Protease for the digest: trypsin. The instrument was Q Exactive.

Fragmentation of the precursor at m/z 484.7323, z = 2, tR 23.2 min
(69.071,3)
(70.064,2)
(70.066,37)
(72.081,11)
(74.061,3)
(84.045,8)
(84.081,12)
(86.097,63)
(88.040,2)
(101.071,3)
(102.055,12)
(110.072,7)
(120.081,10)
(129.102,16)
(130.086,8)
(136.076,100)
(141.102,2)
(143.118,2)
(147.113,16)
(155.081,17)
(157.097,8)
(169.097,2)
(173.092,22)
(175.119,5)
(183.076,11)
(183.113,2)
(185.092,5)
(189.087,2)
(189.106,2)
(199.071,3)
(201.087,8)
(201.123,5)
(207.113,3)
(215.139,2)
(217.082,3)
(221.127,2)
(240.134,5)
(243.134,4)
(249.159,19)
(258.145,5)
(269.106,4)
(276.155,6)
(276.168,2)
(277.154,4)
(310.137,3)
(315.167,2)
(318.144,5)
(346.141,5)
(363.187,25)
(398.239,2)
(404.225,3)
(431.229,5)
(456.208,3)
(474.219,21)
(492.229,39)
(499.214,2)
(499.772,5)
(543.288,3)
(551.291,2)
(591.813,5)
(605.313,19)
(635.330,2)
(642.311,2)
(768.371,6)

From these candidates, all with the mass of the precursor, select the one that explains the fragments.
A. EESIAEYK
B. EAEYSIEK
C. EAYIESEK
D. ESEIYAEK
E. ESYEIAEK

Candidate C, EAYIESEK. Matching b and y ions: 1 for A, 4 for B, 7 for C, 3 for D and 3 for E.

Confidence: 0.99
What each peak is: immonium E-H2O 84.045 | immonium K-NH3 84.081 | immonium L/I 86.097 | a1 102.055 | y1-H2O 129.102 | y1-NH3 130.086 | immonium Y 136.076 | y1 147.113 | a2 173.092 | b2-H2O 183.076 | int. ES-CO 189.087 | int. ES-H2O 199.071 | b2 201.087 | int. IE-CO 215.139 | int. ES 217.082 | int. IE 243.134 | int. YI-CO 249.159 | y2-H2O 258.145 | y2 276.155 | int. YI 277.154 | b3-H2O 346.141 | y3 363.187 | y4-H2O 474.219 | y4 492.229 | y5 605.313 | y6 768.371